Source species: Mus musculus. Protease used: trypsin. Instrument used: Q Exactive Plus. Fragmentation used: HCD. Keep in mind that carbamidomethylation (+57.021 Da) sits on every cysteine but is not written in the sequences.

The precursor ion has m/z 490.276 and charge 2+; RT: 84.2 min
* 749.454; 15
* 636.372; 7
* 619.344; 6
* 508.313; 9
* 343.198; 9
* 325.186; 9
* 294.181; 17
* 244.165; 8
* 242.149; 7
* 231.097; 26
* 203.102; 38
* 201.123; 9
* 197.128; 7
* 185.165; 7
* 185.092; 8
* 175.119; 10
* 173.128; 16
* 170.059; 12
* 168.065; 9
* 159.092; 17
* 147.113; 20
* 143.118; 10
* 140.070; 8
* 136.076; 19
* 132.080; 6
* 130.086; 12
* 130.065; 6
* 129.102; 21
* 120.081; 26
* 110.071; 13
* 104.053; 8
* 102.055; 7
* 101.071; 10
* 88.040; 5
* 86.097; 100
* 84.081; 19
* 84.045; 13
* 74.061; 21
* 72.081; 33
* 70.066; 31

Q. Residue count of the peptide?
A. 8 residues.

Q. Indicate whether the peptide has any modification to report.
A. Modifications to report: none.

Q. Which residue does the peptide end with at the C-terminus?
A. Lysine, written K.

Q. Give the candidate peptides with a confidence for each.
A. TEIQTIFK [very strong, 99%]

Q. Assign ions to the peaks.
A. 86.10: imm L/I; 203.10: a2; 120.08: imm F; 231.10: b2; 129.10: y1-H2O; 74.06: a1; 147.11: y1; 84.08: imm K-NH3; 294.18: y2; 749.45: y6; 84.05: imm E-H2O; 130.09: y1-NH3; 101.07: imm Q; 325.19: int(IQT-H2O); 508.31: y4; 343.20: int(IQT); 636.37: y5; 102.06: imm E; 242.15: int(IQ); 619.34: y5-NH3